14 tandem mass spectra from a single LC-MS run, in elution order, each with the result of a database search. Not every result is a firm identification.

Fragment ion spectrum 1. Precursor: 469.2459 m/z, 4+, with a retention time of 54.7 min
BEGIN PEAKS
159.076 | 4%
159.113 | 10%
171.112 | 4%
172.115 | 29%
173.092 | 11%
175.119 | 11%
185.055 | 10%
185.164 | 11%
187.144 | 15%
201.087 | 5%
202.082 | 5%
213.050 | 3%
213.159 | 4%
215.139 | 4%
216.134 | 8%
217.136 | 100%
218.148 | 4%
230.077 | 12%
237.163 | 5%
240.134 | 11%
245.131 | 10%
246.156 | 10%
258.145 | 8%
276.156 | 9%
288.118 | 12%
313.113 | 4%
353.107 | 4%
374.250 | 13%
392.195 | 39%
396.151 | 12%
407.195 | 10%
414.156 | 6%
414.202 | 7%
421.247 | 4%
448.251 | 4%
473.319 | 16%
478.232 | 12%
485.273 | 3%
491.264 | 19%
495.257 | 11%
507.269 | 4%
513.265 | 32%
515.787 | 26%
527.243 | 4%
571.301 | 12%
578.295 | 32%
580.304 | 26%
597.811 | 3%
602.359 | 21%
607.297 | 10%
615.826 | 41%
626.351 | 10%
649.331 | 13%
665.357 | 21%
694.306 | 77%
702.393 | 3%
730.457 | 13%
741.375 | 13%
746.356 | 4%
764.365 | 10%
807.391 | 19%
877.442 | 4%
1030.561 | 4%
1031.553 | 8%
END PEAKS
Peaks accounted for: 175.12: y1, 246.16: y2, 374.25: y3, 473.32: y4, 237.16: y4(2+), 602.36: y5, 730.46: y6, 1030.56: y9, 515.79: y9(2+), 580.30: y10(2+), 615.83: y11(2+), 665.36: y12(2+), 230.08: b2, 421.25: y7-H2O(2+), 507.27: y9-NH3(2+), 571.30: y10-H2O(2+), 213.05: b2-NH3, 313.11: b3-H2O, 527.24: b5-H2O, 202.08: a2
Candidate: DNTTIVAEGNEKEVKAR (99%)
Precursor error: +0.2 ppm; Residues whose order the peaks leave open: D1-N2, T3-I5, G9-E11

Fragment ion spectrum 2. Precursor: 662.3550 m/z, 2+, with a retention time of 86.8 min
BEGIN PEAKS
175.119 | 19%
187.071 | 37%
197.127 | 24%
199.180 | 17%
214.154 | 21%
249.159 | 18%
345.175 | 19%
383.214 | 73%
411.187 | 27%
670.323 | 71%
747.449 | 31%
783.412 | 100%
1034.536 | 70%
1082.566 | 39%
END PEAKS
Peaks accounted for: 175.12: y1, 383.21: y3, 670.32: y6, 783.41: y7, 1082.57: y10, 411.19: b4-NH3, 214.15: a2, 187.07: internal-GE
Candidate: QLGEILATDHAR (90%)
Precursor error: +0.9 ppm; Residues whose order the peaks leave open: Q1-L2, G3-I5, A7-D9, H10-A11

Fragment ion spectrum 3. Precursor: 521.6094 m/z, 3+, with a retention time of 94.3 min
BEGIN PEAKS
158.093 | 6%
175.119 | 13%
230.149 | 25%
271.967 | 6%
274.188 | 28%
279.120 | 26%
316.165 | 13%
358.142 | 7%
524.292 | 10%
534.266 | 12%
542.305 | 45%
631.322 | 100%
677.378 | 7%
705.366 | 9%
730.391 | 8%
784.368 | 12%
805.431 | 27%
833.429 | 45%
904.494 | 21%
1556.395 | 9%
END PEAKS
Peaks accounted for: 175.12: y1, 274.19: y2, 534.27: y4, 631.32: y5, 316.17: y5(2+), 730.39: y6, 542.31: b6, 705.37: b7, 833.43: b8, 158.09: y1-NH3, 524.29: b6-H2O, 805.43: a8, 358.14: internal-PME
Candidate: RVGGATYQVPMEVR (99%)
Precursor error: +1.8 ppm; Residues whose order the peaks leave open: R1-T6, M11-E12

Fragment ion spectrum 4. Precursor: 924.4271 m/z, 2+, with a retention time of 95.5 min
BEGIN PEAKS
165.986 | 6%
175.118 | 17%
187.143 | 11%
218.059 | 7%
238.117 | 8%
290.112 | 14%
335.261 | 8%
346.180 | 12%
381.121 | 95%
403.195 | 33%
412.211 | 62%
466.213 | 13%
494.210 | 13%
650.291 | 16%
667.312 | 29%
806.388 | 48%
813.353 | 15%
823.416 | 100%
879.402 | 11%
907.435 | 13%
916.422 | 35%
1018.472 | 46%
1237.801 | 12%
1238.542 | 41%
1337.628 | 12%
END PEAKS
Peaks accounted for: 175.12: y1, 346.18: y3, 823.42: y7, 381.12: b3, 494.21: b4, 650.29: b6, 813.35: b7, 806.39: y7-NH3, 1018.47: y9-NH3, 1238.54: y11-NH3, 1337.63: y12-NH3, 466.21: a4, 218.06: internal-GC(+57.02)
Candidate: YGC(+57.02)IVGYPDGTYRGNR (90%)
Precursor error: -1.3 ppm; Residues whose order the peaks leave open: Y1-C3, V5-G6, P8-D9, G10-R13, G14-N15

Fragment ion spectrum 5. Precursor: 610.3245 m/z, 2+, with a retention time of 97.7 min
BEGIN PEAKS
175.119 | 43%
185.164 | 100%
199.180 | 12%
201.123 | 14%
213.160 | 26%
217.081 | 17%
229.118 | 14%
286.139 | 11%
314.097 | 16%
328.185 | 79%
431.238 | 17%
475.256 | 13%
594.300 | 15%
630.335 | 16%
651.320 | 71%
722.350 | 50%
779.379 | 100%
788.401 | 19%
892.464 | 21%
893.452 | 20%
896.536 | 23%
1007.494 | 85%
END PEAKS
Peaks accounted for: 175.12: y1, 431.24: y5, 594.30: y6, 651.32: y7, 722.35: y8, 779.38: y9, 892.46: y10, 1007.49: y11, 213.16: b2, 328.19: b3, 185.16: a2, 201.12: internal-ID-CO, 229.12: internal-ID, 286.14: internal-DLG
Candidate: VIDLGAGYGGAAR (99%)
Precursor error: -1.0 ppm; Residues whose order the peaks leave open: V1-I2, G9-A12

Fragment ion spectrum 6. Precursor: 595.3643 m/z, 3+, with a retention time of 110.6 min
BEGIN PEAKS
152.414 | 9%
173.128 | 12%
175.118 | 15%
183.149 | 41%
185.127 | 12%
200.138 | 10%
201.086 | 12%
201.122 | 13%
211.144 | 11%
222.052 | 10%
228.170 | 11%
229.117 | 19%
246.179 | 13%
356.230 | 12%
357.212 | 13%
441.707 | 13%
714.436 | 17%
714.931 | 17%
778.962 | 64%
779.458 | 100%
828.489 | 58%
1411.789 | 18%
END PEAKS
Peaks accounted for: 246.18: y2, 714.44: y12(2+), 778.96: y13(2+), 828.49: y14(2+), 228.17: b2, 357.21: b3, 356.23: y3-H2O, 211.14: b2-NH3, 714.93: y12(2+) iso1, 779.46: y13(2+) iso1
Candidate: KVEAIIRPFKLDQVK (90%)
Precursor error: -0.5 ppm; Residues whose order the peaks leave open: A4-Q13, V14-K15

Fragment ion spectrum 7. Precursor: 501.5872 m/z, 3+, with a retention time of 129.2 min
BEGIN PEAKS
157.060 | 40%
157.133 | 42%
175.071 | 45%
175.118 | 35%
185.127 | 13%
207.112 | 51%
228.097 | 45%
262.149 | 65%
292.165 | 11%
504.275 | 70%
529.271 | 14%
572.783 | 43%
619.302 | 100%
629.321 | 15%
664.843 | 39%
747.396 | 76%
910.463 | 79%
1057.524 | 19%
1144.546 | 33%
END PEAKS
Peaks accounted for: 175.12: y1, 262.15: y2, 504.28: y4, 619.30: y5, 747.40: y6, 910.46: y7, 1057.52: y8, 529.27: y8(2+), 1144.55: y9, 572.78: y9(2+), 629.32: y10(2+), 664.84: y11(2+), 175.07: b2, 157.06: b2-H2O, 228.10: b3-H2O, 157.13: internal-AL-CO, 185.13: internal-AL, 292.17: internal-YK
Candidate: SSALSFYKDIESR (99%)
Precursor error: -1.0 ppm; Residues whose order the peaks leave open: I10-E11

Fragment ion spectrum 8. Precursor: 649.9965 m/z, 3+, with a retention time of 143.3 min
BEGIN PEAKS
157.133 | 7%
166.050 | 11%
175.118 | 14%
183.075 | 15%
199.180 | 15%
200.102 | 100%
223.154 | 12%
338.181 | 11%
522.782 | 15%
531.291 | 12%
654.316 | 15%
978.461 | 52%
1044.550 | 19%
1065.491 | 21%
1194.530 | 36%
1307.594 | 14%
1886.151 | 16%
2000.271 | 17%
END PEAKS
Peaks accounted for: 175.12: y1, 338.18: y2, 978.46: y7, 1065.49: y8, 1194.53: y9, 1307.59: y10, 654.32: y10(2+), 200.10: b2, 183.08: b2-NH3
Candidate: AQIISQLESPHQMFYR (90%)
Precursor error: +0.2 ppm; Residues whose order the peaks leave open: A1-Q2, I3-Q6, P10-F14

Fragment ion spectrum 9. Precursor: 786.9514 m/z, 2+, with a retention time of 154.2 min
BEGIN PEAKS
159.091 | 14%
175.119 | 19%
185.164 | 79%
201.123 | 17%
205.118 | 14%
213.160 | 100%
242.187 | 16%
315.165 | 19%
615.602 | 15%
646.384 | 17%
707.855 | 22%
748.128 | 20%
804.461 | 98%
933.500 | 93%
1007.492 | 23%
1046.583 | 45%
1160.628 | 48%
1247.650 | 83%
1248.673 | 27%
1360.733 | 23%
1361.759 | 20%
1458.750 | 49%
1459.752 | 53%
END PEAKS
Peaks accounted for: 175.12: y1, 646.38: y6, 804.46: y8, 933.50: y9, 1046.58: y10, 1160.63: y11, 1247.65: y12, 1360.73: y13, 213.16: b2, 185.16: a2, 201.12: internal-LS, 315.17: internal-LSN
Candidate: VLLSNLEGTAITSVR (99%)
Precursor error: -0.0 ppm; Residues whose order the peaks leave open: V1-L2, G8-T9, A10-V14

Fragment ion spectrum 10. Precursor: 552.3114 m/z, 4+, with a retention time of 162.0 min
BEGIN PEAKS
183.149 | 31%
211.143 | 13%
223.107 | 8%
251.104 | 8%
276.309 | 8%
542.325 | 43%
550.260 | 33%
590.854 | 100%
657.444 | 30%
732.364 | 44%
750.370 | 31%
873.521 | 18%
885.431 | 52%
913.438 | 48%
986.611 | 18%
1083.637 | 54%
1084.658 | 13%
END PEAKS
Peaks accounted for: 657.44: y5, 873.52: y7, 986.61: y8, 1083.64: y9, 542.33: y9(2+), 590.85: y10(2+), 550.26: b4, 750.37: b6, 913.44: b7, 732.36: b6-H2O, 183.15: internal-LP-CO, 211.14: internal-LP, 223.11: internal-SY-CO, 251.10: internal-SY
Candidate: RYETLSYLPPLTDLQIRK (90%)
Precursor error: +0.3 ppm; Residues whose order the peaks leave open: R1-T4, L5-S6, T12-D13, L14-K18

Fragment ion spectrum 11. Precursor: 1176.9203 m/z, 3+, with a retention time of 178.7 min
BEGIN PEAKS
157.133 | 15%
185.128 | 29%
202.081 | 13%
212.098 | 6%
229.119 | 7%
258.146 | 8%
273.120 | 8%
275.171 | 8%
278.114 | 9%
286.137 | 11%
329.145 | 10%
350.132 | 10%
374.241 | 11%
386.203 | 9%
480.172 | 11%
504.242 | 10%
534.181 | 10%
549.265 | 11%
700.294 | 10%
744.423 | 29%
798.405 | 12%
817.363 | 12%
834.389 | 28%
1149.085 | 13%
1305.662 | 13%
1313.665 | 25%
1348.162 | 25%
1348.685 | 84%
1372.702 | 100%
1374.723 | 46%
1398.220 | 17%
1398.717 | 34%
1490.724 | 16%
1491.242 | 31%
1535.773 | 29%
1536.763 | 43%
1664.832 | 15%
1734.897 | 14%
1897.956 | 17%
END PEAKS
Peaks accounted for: 275.17: y2, 374.24: y3, 744.42: y7, 1372.70: y14, 1535.77: y15, 1734.90: y17, 1897.96: y18, 185.13: b2, 386.20: b4, 549.27: b5, 834.39: b8, 258.15: y2-NH3, 817.36: b8-NH3, 157.13: a2, 202.08: internal-SN, 229.12: internal-DI, 273.12: internal-ASN, 278.11: internal-NY, 286.14: internal-DAV, 329.15: internal-AQE, 350.13: internal-YDA, 480.17: internal-SNYD
Candidate: LASNYDAVAQEAVDAIYAKYPSGSGKDIGAEVQK (90%)
Precursor error: -0.8 ppm; Residues whose order the peaks leave open: L1-A2, S3-N4, D6-V8, A9-I16, A18-K19, P21-D27, I28-E31, Q33-K34

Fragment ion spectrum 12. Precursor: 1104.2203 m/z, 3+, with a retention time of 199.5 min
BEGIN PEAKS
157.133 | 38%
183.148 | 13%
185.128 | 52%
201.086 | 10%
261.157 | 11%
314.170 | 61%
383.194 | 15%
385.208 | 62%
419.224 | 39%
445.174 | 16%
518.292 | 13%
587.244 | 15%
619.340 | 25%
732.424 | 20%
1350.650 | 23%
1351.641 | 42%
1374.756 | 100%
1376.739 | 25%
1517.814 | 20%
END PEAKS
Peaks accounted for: 261.16: y2, 419.22: y4, 518.29: y5, 619.34: y6, 732.42: y7, 1374.76: y13, 185.13: b2, 314.17: b3, 385.21: b4, 1350.65: b12, 157.13: a2, 201.09: internal-EA, 383.19: internal-PLGD, 445.17: internal-PM(+15.99)AE
Candidate: AIEAIM(+15.99)DGFRVMPM(+15.99)AEAAPLGDLFITVTGNK (45%); or AIEAIMDGFRVM(+15.99)PM(+15.99)AEAAPLGDLFITVTGNK (40%)
Too few site-determining ions to place the modification firmly.

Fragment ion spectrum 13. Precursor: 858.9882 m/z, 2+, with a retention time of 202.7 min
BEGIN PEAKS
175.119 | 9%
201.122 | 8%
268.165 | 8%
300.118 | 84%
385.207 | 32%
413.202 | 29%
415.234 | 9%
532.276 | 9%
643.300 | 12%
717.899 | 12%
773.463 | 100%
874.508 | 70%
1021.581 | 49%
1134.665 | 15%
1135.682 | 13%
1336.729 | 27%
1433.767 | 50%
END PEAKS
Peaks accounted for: 175.12: y1, 773.46: y7, 874.51: y8, 1021.58: y9, 1134.67: y10, 1336.73: y12, 1433.77: y13, 268.17: internal-GIP, 300.12: internal-PSD, 413.20: internal-IPSD, 415.23: internal-PVFA
Candidate: LGIPSDLFTPVFAIAR (90%)
Precursor error: +0.5 ppm; Residues whose order the peaks leave open: L1-I3, S5-D6, P10-A15

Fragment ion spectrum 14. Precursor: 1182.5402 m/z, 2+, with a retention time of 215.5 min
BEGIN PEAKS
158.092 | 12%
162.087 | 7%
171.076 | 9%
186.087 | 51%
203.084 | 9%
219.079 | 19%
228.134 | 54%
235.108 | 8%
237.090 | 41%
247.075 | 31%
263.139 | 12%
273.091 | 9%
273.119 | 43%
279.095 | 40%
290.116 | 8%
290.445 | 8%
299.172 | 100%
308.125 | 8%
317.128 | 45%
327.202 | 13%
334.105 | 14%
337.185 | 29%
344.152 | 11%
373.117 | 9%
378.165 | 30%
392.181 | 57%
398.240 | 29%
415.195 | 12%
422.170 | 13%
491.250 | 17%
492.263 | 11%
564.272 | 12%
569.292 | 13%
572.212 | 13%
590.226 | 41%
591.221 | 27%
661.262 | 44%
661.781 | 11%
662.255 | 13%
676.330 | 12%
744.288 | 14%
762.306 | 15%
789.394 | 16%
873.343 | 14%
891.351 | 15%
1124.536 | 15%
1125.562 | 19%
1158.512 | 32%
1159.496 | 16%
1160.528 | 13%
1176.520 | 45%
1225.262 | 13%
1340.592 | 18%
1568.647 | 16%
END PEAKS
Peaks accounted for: 237.09: y2, 308.13: y3, 422.17: y4, 247.08: b2, 334.11: b3, 590.23: b6, 661.26: b7, 762.31: b8, 891.35: b9, 1176.52: b12, 290.12: y3-H2O, 373.12: b4-H2O, 572.21: b6-H2O, 744.29: b8-H2O, 873.34: b9-H2O, 1158.51: b12-H2O, 1159.50: b12-NH3, 219.08: a2, 273.12: internal-SGQ, 299.17: internal-INA, 317.13: internal-NAM, 327.20: internal-VIN, 378.17: internal-DYV, 392.18: internal-YLD, 398.24: internal-VINA, 491.25: internal-LDYV
Candidate: DMSGQAATELTAYLDYVINAMS (90%)
Precursor error: -0.1 ppm; Residues whose order the peaks leave open: D1-M2, G4-A6, L10-A12, Y13-I18, M21-S22

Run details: Hand-picked colonies rinsed in filtered seawater, collected on 0.2 µm filters and flash frozen; SDS protein extraction, tube-gel trypsin digestion; 4 h C18 nanoLC gradient on a Q Exactive HF, MS1 m/z 380-1280, data-dependent acquisition. The sample: organism: Trichodesmium; material: colonies of mixed morphology; setting: open ocean surface, subtropical Atlantic; extract: SDS protein extract, tryptic digest. The proteins underwent trypsin digestion. These spectra were measured on Q Exactive HF.